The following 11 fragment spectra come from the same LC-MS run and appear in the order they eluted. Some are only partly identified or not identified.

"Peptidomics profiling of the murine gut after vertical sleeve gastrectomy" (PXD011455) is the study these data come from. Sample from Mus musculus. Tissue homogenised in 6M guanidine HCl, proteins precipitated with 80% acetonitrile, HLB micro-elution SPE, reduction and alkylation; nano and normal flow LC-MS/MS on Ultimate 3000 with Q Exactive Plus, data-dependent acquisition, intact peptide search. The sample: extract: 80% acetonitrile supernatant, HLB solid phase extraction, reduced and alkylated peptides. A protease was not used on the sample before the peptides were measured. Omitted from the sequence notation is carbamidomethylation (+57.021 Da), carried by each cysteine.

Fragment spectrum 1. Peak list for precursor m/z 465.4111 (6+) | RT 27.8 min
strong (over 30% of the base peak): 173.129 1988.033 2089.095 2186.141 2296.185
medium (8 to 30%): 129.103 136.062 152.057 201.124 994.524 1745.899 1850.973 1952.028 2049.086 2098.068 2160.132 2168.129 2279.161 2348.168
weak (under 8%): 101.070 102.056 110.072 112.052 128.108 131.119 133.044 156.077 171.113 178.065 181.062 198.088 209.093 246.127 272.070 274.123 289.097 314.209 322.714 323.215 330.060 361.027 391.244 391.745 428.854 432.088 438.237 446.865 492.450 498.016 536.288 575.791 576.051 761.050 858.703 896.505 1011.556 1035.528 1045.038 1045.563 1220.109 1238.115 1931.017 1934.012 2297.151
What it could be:
* TVLCQPTGGKARLTEGCSFRRKQH	very likely, 90%
Theoretical neutral mass: 2786.4181 Da
Share of listed intensity explained: 63%
Order not fixed by the main ion series: T1-V2, C4-Q5, G9-K10, A11-Q23
Fragment matches: 101.070 -> imm. Q | 102.056 -> imm. E | 110.072 -> imm. H | 133.044 -> imm. C(cam) | 156.077 -> y1 | 173.129 -> a2 | 201.124 -> b2 | 246.127 -> int(LC-CO) | 274.123 -> int(LC) | 289.097 -> int(CQ) | 314.209 -> b3 | 994.524 -> y17 2+ | 1045.038 -> y18 2+ | 1745.899 -> y14 | 1931.017 -> y16 | 1988.033 -> y17 | 2089.095 -> y18 | 2168.129 -> y19-H2O | 2186.141 -> y19 | 2296.185 -> y20-H2O | 2297.151 -> y20-NH3

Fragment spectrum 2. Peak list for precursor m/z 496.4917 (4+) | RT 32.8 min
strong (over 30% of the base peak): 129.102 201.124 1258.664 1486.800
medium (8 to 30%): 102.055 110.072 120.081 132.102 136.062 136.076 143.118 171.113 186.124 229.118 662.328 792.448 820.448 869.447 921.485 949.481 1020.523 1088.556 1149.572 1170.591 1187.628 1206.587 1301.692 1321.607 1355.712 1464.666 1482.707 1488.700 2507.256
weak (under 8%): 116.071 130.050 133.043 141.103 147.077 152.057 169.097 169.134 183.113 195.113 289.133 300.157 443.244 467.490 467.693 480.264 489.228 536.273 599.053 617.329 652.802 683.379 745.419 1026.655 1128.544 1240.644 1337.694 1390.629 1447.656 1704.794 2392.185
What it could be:
* GLLQRDHEAEGDSGKEEL	near certain, 99%
Theoretical neutral mass: 1981.9341 Da
Share of listed intensity explained: 30%
Order not fixed by the main ion series: G1-L2, L3-D6, S13-G14, K15-E17
Fragment matches: 102.055 -> imm. E | 110.072 -> imm. H | 132.102 -> y1 | 143.118 -> a2 | 171.113 -> b2 | 489.228 -> b14 3+ | 652.802 -> b12-NH3 2+ | 662.328 -> y6 | 683.379 -> b6 | 792.448 -> a7 | 820.448 -> b7 | 921.485 -> a8 | 949.481 -> b8 | 1020.523 -> b9 | 1149.572 -> b10 | 1206.587 -> b11 | 1321.607 -> b12 | 1390.629 -> b13-H2O | 1447.656 -> b14-H2O | 1704.794 -> b16-H2O

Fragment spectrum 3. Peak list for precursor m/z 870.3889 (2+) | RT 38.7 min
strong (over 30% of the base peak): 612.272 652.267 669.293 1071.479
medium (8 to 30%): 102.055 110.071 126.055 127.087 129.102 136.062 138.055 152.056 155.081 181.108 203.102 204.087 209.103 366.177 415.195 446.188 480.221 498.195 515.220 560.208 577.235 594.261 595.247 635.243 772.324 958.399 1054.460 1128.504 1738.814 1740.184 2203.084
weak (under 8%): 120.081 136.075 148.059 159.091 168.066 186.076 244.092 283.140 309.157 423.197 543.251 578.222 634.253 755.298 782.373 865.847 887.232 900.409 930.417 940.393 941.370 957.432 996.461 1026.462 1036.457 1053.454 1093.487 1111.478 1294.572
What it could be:
* NGKDQNDWIGPPNNNG	very likely, 90%
Theoretical neutral mass: 1738.7659 Da
Share of listed intensity explained: 56%
Order not fixed by the main ion series: N1-D4, N6-D7, P12-G16
Fragment matches: 127.087 -> int(GP-CO) | 155.081 -> int(GP) | 159.091 -> imm. W | 244.092 -> int(DQ) | 283.140 -> b3-NH3 | 309.157 -> int(PPN) | 366.177 -> int(GPPN) | 415.195 -> b4 | 423.197 -> int(PPNN) | 498.195 -> y5-NH3 | 515.220 -> y5 | 543.251 -> b5 | 595.247 -> y6-NH3 | 612.272 -> y6 | 652.267 -> y7-NH3 | 669.293 -> y7 | 755.298 -> b7-NH3 | 772.324 -> b7 | 782.373 -> y8 | 940.393 -> b8-H2O | 941.370 -> b8-NH3 | 958.399 -> b8 | 1054.460 -> b9-NH3 | 1071.479 -> b9 | 1111.478 -> b10-NH3 | 1128.504 -> b10

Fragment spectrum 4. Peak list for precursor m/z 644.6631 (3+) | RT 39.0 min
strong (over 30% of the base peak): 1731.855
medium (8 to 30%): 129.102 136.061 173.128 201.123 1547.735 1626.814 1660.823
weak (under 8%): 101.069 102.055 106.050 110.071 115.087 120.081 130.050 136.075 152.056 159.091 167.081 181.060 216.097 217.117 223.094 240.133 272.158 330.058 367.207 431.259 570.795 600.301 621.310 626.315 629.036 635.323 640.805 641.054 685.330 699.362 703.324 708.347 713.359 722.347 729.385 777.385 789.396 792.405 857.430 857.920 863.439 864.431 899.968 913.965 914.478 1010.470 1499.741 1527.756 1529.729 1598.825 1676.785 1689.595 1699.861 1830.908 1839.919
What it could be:
* TVALPRSCPSAGTRCLVS	very likely, 90%
Theoretical neutral mass: 1930.9717 Da
Share of listed intensity explained: 59%
Order not fixed by the main ion series: P5-S10, G12-L16
Fragment matches: 106.050 -> y1 | 173.128 -> a2 | 201.123 -> b2 | 216.097 -> int(SAG) | 272.158 -> b3 | 570.795 -> b11 2+ | 792.405 -> y7 | 857.430 -> y16-H2O 2+ | 857.920 -> y16-NH3 2+ | 863.439 -> y8 | 864.431 -> b16 2+ | 913.965 -> b17 2+ | 1529.729 -> y14-H2O | 1547.735 -> y14 | 1660.823 -> y15 | 1731.855 -> y16 | 1830.908 -> y17

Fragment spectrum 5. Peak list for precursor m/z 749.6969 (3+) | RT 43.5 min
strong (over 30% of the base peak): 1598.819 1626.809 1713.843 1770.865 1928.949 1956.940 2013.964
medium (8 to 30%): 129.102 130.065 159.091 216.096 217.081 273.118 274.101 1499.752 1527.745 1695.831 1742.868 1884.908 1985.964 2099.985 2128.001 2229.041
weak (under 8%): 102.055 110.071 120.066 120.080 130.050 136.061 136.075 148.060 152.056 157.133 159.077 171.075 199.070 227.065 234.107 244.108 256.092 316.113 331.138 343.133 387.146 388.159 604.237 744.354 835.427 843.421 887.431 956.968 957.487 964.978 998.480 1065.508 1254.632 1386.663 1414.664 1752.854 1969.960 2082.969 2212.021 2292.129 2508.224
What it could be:
* ALPRSCPSAGTRCLVSGWGNT	very likely, 90%
Theoretical neutral mass: 2246.0685 Da
Share of listed intensity explained: 80%
Order not fixed by the main ion series: A1-R12
Fragment matches: 102.055 -> y1-H2O | 120.066 -> y1 | 157.133 -> a2 | 159.077 -> int(SA) | 159.091 -> imm. W | 216.096 -> y2-H2O | 217.081 -> y2-NH3 | 234.107 -> y2 | 244.108 -> int(GW) | 273.118 -> y3-H2O | 274.101 -> y3-NH3 | 331.138 -> int(SGW) | 388.159 -> int(SGWG) | 604.237 -> y6-NH3 | 998.480 -> b19-H2O 2+ | 1254.632 -> b12 | 1386.663 -> a13 | 1414.664 -> b13 | 1499.752 -> a14 | 1527.745 -> b14 | 1598.819 -> a15 | 1626.809 -> b15 | 1695.831 -> b16-H2O | 1713.843 -> b16 | 1742.868 -> a17 | 1752.854 -> b17-H2O | 1770.865 -> b17 | 1928.949 -> a18 | 1956.940 -> b18 | 1985.964 -> a19 | 2013.964 -> b19 | 2128.001 -> b20

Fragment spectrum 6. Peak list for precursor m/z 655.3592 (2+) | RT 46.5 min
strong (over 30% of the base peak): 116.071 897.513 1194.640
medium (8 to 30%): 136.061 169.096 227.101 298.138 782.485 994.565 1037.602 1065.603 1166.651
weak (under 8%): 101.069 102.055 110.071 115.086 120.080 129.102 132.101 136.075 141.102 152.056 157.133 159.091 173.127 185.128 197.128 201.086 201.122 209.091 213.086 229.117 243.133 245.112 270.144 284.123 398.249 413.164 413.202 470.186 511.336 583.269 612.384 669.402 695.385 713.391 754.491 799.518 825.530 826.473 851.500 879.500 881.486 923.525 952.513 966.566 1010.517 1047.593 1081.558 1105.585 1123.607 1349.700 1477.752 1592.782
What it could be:
* AIGRITGLDPAEP	near certain, 99%
Theoretical neutral mass: 1308.7038 Da
Share of listed intensity explained: 79%
Order not fixed by the main ion series: A1-I2, G3-R4
Fragment matches: 102.055 -> imm. E | 116.071 -> y1 | 141.102 -> int(PA-CO) | 157.133 -> a2 | 169.096 -> int(PA) | 185.128 -> b2 | 201.086 -> int(AE) | 201.122 -> int(LD-CO) | 213.086 -> int(DP) | 227.101 -> y2-H2O | 229.117 -> int(LD) | 245.112 -> y2 | 284.123 -> int(DPA) | 298.138 -> y3-H2O | 398.249 -> b4 | 413.164 -> int(DPAE) | 413.202 -> y4 | 511.336 -> b5 | 612.384 -> b6 | 669.402 -> b7 | 754.491 -> a8 | 782.485 -> b8 | 879.500 -> b9-H2O | 897.513 -> b9 | 966.566 -> a10 | 994.565 -> b10 | 1037.602 -> a11 | 1047.593 -> b11-H2O | 1065.603 -> b11 | 1166.651 -> a12 | 1194.640 -> b12

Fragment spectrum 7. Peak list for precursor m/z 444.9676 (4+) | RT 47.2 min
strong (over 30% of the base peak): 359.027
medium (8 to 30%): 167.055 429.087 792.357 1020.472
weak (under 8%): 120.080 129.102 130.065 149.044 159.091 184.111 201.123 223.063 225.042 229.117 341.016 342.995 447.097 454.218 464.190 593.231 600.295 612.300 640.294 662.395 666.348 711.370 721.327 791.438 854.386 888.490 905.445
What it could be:
* EWRWVDIAKECER	near certain, 99%
Theoretical neutral mass: 1775.8413 Da
Share of listed intensity explained: 22%
Order not fixed by the main ion series: E1-V5, C11-R13
Fragment matches: 159.091 -> imm. W | 454.218 -> b3-H2O | 464.190 -> y3 | 593.231 -> y4 | 640.294 -> b4-H2O | 721.327 -> y5 | 792.357 -> y6 | 854.386 -> b6-H2O | 905.445 -> y7 | 1020.472 -> y8

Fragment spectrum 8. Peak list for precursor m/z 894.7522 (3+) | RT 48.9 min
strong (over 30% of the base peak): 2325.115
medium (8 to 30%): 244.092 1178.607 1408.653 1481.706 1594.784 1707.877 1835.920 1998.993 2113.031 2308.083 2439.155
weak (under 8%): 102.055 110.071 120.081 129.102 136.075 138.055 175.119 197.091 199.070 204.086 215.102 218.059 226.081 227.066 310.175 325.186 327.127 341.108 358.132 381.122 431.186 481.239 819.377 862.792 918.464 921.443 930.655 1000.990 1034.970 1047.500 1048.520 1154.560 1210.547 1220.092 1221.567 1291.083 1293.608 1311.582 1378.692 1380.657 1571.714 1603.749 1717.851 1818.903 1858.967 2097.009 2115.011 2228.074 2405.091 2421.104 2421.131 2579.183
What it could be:
* NENPDNYQLITSDASNIRNSNFR	near certain, 99%
Theoretical neutral mass: 2681.2430 Da
Share of listed intensity explained: 75%
Order not fixed by the main ion series: N1-E2, A14-F22
Fragment matches: 102.055 -> imm. E | 120.081 -> imm. F | 136.075 -> imm. Y | 175.119 -> y1 | 226.081 -> b2-H2O | 227.066 -> b2-NH3 | 244.092 -> b2 | 327.127 -> int(NPD) | 341.108 -> b3-NH3 | 358.132 -> b3 | 918.464 -> y16 2+ | 1048.520 -> y18-NH3 2+ | 1154.560 -> y20-NH3 2+ | 1178.607 -> y10 | 1220.092 -> y21 2+ | 1293.608 -> y11 | 1380.657 -> y12 | 1481.706 -> y13 | 1594.784 -> y14 | 1707.877 -> y15 | 1818.903 -> y16-NH3 | 1835.920 -> y16 | 1998.993 -> y17 | 2113.031 -> y18 | 2228.074 -> y19 | 2308.083 -> y20-NH3 | 2325.115 -> y20 | 2421.131 -> y21-H2O | 2439.155 -> y21

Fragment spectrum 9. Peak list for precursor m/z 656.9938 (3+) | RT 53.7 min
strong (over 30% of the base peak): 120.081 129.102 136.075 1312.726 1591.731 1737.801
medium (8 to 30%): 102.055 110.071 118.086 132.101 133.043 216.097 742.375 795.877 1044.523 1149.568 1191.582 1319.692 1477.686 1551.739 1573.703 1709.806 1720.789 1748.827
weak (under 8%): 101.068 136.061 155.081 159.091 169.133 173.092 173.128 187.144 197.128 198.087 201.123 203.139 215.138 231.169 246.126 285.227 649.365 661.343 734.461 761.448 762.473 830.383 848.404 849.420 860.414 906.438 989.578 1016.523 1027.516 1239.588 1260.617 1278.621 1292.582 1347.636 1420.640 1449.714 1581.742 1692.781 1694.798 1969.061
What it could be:
* HKFYNTGPVFSCLNTAL	very likely, 90%
Theoretical neutral mass: 1967.9564 Da
Share of listed intensity explained: 28%
Order not fixed by the main ion series: H1-G7, P8-V9, C12-L13, N14-T15
Fragment matches: 110.071 -> imm. H | 120.081 -> imm. F | 132.101 -> y1 | 133.043 -> imm. C(cam) | 136.075 -> imm. Y | 203.139 -> y2 | 848.404 -> b7 | 1016.523 -> a9 | 1044.523 -> b9 | 1191.582 -> b10 | 1260.617 -> b11-H2O | 1278.621 -> b11 | 1420.640 -> b12-H2O | 1551.739 -> b13 | 1748.827 -> b15-H2O

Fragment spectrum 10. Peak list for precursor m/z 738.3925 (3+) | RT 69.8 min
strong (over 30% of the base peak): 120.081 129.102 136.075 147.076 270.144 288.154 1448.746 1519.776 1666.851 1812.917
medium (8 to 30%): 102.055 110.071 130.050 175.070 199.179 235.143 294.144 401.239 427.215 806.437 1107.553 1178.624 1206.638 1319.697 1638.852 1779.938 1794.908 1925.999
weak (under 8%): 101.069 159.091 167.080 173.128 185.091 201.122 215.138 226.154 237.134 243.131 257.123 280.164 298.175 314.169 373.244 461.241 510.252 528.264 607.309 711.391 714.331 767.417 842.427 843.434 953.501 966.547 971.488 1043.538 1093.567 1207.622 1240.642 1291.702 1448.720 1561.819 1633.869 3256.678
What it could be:
* SSLLPSLETWKQHVLEAFQ	very likely, 90%
Theoretical neutral mass: 2212.1528 Da
Share of listed intensity explained: 58%
Order not fixed by the main ion series: P5-K11, H13-V14, L15-A17
Fragment matches: 101.069 -> imm. Q | 102.055 -> imm. E | 110.071 -> imm. H | 120.081 -> imm. F | 130.050 -> y1-NH3 | 147.076 -> y1 | 159.091 -> imm. W | 167.080 -> int(PS-H2O) | 173.128 -> int(SL-CO) | 175.070 -> b2 | 185.091 -> int(PS) | 201.122 -> int(SL) | 215.138 -> int(LE-CO) | 237.134 -> int(HV) | 243.131 -> int(LE) | 270.144 -> b3-H2O | 280.164 -> int(LPS-H2O) | 288.154 -> b3 | 294.144 -> y2 | 298.175 -> int(LPS) | 314.169 -> int(LEA) | 373.244 -> a4 | 401.239 -> b4 | 427.215 -> int(PSLE) | 461.241 -> int(LEAF) | 528.264 -> int(PSLET) | 607.309 -> y5 | 843.434 -> y7 | 971.488 -> y8 | 1794.908 -> y15-H2O | 1812.917 -> y15 | 1925.999 -> y16

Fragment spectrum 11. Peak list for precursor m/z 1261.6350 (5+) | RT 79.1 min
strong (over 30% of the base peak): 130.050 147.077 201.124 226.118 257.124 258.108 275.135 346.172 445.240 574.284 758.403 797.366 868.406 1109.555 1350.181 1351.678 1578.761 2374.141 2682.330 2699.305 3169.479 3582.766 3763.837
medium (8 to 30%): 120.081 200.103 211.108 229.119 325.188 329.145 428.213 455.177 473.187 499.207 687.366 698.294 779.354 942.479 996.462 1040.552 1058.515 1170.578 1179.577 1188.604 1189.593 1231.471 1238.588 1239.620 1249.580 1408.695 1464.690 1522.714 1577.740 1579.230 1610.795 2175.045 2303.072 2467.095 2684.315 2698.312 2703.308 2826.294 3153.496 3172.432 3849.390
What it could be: no reliable match